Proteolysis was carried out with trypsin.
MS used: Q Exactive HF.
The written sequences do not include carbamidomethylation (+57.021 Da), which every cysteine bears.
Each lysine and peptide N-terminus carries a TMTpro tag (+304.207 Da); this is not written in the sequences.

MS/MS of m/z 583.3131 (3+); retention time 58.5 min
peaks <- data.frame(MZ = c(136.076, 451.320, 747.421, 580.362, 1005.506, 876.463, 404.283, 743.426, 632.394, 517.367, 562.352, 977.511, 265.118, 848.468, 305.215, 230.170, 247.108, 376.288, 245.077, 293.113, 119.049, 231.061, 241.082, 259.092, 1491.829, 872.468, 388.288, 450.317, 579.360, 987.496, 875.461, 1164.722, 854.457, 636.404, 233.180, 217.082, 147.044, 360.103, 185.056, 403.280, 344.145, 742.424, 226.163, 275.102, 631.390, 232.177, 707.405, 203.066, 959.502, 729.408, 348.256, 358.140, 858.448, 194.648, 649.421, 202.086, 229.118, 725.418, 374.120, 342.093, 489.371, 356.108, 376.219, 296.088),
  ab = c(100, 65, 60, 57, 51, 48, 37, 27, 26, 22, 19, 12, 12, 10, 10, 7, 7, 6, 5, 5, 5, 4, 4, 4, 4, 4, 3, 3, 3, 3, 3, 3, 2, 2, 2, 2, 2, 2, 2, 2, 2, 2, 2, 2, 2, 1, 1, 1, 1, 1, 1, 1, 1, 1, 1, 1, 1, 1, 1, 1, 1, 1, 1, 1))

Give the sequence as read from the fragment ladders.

The precursor at m/z 583.3131 with charge 3+ has a neutral mass of 1746.917 Da.

y series, read from the C-terminus, beginning at water plus a proton (19.018):
y1 451.320: +432.302 = K(+304.21)
y2 580.362: +129.042 = E
y3 743.426: +163.064 = Y
y4 872.468: +129.042 = E
From the end of the y ladder to the whole peptide (MH+): 875.46 = unidentified residues

Stepping through the b ions from the N-terminus, beginning from a proton (1.007):
b1 404.283: +403.276 = V with the terminal +304.21
b2 517.367: +113.084 = L/I
b3 632.394: +115.027 = D
b4 747.421: +115.027 = D
b5 876.463: +129.042 = E
b6 1005.506: +129.043 = E
Going from the last b ion to the whole peptide (MH+ minus water): 724.41 = unidentified residues

Calculated mass 1746.917 Da; matched peptide VIDDEEYEK. The ladders do not distinguish L from I.

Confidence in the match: very high
Marked peaks:
- Imm-Y, 136.076
- y1, 451.320
- b4, 747.421
- y2, 580.362
- b6, 1005.506
- b5, 876.463
- b1, 404.283
- y3, 743.426
- b3, 632.394
- b2, 517.367
- y2-H2O, 562.352
- a6, 977.511
- EY-CO internal, 265.118
- a5, 848.468
- cleaved tag, 305.215
- a1, 376.288
- DE internal, 245.077
- EY internal, 293.113
- DD internal, 231.061
- EE-H2O internal, 241.082
- EE internal, 259.092
- y4, 872.468
- b6-H2O, 987.496
- y4-H2O, 854.457
- DE-CO internal, 217.082
- DDE internal, 360.103
- IDD internal, 344.145
- y1 2+, 226.163
- EY-H2O internal, 275.102
- DD-CO internal, 203.066
- b4-H2O, 729.408
- b5-H2O, 858.448
- ID internal, 229.118
- y3-H2O, 725.418
- DEE internal, 374.120
- DDE-H2O internal, 342.093
- a2, 489.371
- DEE-H2O internal, 356.108